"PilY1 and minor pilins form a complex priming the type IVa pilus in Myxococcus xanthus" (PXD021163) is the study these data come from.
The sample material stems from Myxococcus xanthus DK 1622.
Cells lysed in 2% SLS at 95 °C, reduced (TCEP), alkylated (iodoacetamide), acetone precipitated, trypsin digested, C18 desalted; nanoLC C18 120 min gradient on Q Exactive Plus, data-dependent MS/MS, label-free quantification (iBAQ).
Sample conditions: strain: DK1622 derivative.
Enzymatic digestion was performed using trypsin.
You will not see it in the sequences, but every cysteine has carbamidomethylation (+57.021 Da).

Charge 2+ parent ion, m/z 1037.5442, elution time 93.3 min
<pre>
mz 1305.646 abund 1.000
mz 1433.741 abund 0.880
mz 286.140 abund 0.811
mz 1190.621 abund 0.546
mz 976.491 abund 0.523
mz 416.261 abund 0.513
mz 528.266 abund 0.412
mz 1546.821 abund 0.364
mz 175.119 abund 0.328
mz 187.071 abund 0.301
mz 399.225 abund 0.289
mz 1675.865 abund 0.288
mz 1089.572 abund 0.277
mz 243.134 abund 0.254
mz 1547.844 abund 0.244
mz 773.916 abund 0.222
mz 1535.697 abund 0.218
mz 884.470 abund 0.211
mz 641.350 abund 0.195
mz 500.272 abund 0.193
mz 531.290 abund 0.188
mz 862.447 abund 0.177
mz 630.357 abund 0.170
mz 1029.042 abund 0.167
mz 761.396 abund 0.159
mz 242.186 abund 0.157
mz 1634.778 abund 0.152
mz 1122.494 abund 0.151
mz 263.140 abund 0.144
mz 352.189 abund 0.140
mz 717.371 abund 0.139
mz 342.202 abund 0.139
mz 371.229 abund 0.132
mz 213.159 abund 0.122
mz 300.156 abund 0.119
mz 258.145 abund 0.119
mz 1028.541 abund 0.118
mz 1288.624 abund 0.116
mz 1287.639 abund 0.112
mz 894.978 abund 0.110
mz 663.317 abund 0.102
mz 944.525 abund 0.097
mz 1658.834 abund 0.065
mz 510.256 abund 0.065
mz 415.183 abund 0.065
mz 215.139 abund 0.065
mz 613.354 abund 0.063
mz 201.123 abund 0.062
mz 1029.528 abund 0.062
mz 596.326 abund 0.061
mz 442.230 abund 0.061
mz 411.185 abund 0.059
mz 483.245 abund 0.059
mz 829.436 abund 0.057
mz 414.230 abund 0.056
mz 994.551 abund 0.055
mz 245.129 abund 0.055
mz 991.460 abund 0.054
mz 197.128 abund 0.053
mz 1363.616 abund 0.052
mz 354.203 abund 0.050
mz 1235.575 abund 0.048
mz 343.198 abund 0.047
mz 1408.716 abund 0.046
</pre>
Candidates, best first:
#1 GEVLELKDTINTMVDQLR (0.99)
Chemical formula: C88H152N24O31S; Calculated monoisotopic mass: 2073.0776 Da; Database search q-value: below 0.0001; Source protein: histidine kinase (MXAN_6735, Q1CXM1); Position in protein: 494-511; Protein's organism: Myxococcus xanthus; Precursor neutral mass: 2073.074 Da; Order not fixed by the main ion series: G1-E2, Q16-L17
Labelled peaks: y1 = 175.119, b2 = 187.071, internal TI-H2O = 197.128, internal VL = 213.159, internal TI = 215.139, internal LK = 242.186, internal LE = 243.134, a3 = 258.145, b3 = 286.140, internal EVL = 342.202, a4 = 371.229, b4 = 399.225, y3 = 416.261, a5 = 500.272, b5-H2O = 510.256, b5 = 528.266, y4 = 531.290, a6 = 613.354, y5 = 630.357, b6 = 641.350, y12^2 = 717.371, y6 = 761.396, y13^2 = 773.916, y14-H2O^2 = 829.436, y7 = 862.447, b8 = 884.470, y15^2 = 894.978, y8 = 976.491, prec-H2O^2 = 1028.541, prec-NH3^2 = 1029.042, y9 = 1089.572, y10 = 1190.621, y11-H2O = 1287.639, y11-NH3 = 1288.624, y11 = 1305.646, y12 = 1433.741, y13 = 1546.821, b15 = 1658.834, y14 = 1675.865
Probably mixed in: VGDGIVTAQIMDTWDGIER, charge 2, m/z 1038.50; its peaks: b5 = 442.230, y9 = 1122.494, y10 = 1235.575, y14 = 1634.778